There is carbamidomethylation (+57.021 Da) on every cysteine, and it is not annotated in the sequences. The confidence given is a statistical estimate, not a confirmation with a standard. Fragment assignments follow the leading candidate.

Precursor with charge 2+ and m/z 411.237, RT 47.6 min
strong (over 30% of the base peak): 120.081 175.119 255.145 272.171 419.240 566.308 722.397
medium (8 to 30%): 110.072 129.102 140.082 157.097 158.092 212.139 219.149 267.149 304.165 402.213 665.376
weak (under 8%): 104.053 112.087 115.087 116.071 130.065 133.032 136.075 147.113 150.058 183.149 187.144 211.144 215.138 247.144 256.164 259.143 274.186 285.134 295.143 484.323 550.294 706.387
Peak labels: 175.12 [y1 +R], 272.17 [y2 +P], 419.24 [y3 +F], 566.31 [y4 +F], 665.38 [y5 +V], 722.40 [y6 +G], 157.10 [b2 +VG], 256.16 [b3 +V], 158.09 [y1-NH3], 255.15 [y2-NH3], 402.21 [y3-NH3], 129.10 [a2], 219.15 [VF-CO internal], 247.14 [VF internal], 267.15 [FF-CO internal], 295.14 [FF internal], 304.17 [GVF internal], 112.09 [imm. R-NH3], 120.08 [imm. F]
Peptide call: VGVFFPR (0.99)
Explained intensity: 83%
Species: Synechococcus elongatus
Neutral mass: 820.459 Da

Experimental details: Sample: Synechococcus elongatus PCC 7942 = FACHB-805. Sample details: strain: PCC 7942; material: isolated thylakoid membranes; genotype: wild type; medium: BG11; treatment: growth light (40 µmol photons m-2 s-1); time: 14 days. The peptides come from proteins digested with trypsin. Source instrument: Q Exactive.